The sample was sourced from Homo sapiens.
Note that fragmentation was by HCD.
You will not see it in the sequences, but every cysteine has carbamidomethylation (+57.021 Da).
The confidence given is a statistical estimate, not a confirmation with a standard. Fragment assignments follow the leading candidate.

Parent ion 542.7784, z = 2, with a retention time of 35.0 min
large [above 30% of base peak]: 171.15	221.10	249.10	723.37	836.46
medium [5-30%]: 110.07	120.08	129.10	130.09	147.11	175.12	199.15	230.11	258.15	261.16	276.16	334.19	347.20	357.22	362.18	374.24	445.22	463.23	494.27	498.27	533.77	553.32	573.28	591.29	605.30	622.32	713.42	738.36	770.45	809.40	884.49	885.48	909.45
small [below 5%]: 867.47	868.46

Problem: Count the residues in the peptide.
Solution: Number of residues: 9.

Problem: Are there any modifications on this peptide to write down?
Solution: Yes; cyclisation to pyroglutamate on the N-terminus.

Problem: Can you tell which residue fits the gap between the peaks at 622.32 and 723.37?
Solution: A residue mass of 101.05, that of threonine (T), matches the observed gap of 101.05.

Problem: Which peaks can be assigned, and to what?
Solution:
ion	m/z
y1	147.11
y2	276.16
y3	347.20
y4	494.27
y5	622.32
y6	723.37
y7	836.46
b2	249.10
b3	362.18
b4	463.23
b5	591.29
b6	738.36
b7	809.40
y1-18	129.10
y1-17	130.09
y2-18	258.15
y5-17	605.30
b4-18	445.22
b5-18	573.28
a2	221.10
a3	334.19
parent-18^2+	533.77
internal TQ	230.11
imm. H	110.07
imm. F	120.08

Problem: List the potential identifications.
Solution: (pyro)-QHLTQFAEK (confidence 0.99)

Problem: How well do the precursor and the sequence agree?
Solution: Calculated m/z: 542.7747; error: +6.8 ppm.

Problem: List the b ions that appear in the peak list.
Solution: b2, b3, b4, b5, b6 and b7.

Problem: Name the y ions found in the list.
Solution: y1, y2, y3, y4, y5, y6 and y7.